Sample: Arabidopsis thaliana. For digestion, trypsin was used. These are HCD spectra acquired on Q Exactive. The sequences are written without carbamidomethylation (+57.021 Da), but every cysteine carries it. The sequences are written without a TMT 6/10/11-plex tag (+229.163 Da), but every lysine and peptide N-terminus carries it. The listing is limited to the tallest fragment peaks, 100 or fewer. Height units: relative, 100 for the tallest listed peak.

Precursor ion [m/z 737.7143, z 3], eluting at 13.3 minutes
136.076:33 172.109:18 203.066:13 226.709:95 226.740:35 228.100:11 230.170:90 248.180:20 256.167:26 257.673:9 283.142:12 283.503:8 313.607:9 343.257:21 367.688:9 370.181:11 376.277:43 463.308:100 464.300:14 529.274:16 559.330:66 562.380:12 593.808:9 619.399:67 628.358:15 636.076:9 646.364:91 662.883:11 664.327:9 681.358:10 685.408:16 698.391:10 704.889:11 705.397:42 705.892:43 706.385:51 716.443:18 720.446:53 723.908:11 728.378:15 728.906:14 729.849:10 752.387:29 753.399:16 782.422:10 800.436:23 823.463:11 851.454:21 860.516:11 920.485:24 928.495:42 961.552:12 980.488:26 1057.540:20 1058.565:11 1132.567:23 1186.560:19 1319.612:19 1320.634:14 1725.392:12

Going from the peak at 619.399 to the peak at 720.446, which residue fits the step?
Peak-to-peak difference 101.047; matches threonine (T), residue mass 101.048.

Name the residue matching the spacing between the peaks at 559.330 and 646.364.
The spacing of 87.034 matches serine (S), whose residue mass is 87.032.

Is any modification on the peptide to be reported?
Yes, modified as follows: oxidation on M12.

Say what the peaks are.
[(376.277, "y1 +K"), (463.308, "y2 +S"), (562.380, "y3 +V"), (619.399, "y4 +G"), (720.446, "y5 +T"), (559.330, "b3 +TID"), (646.364, "b4 +S"), (800.436, "b6 +PG"), (928.495, "b7 +Q"), (1057.540, "b8 +E"), (860.516, "y7-CH4SO"), (961.552, "y8-CH4SO"), (782.422, "b6-H2O"), (283.142, "int(PGQ)"), (230.170, "intact tag")]

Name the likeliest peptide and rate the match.
- TIDSPGQEETGM(+15.99)TGVSK, probability 90%

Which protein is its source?
Transcription factor Pur-alpha 1 (PURA1, Q9SKZ1), residues 204 to 220 (shared; other genes: 1).

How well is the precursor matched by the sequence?
Against the calculated m/z of 737.7120, the error is +3.1 ppm.

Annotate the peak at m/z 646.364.
The ion at m/z 646.364 is b4, corresponding to the first 4 residues (TIDS), charge 1+.